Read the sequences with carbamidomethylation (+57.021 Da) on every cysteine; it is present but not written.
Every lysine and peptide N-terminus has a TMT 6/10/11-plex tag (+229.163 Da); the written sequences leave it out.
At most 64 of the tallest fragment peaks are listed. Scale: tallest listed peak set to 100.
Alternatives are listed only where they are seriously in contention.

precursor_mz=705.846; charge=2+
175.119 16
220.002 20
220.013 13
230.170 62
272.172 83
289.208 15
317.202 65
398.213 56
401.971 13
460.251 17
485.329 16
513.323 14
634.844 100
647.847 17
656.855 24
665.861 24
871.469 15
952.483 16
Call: SPVVSGDTS(ph)PR
Assignment confidence: 0.70
Lower-ranked matches: SPVVS(ph)GDTSPR (0.25)
These differ only in where the modification sits.
Protein: Microtubule-associated protein tau (Mapt, P10637); Residues: 688-698; Organism: Mus musculus
Ion assignments for the first candidate: y2 272.172, b1 317.202, tag ion 230.170, parent-H3PO4^2+ 656.855, y1 175.119, a3 485.329, b7 871.469, a1 289.208, b3 513.323

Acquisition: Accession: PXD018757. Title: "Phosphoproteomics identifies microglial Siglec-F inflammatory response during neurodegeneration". Material from Mus musculus was analysed. Sample conditions: method: TMT labelled, phosphopeptide enrichment, LC-MS/MS. Enzyme used for proteolysis: trypsin. Fragmentation was carried out by HCD.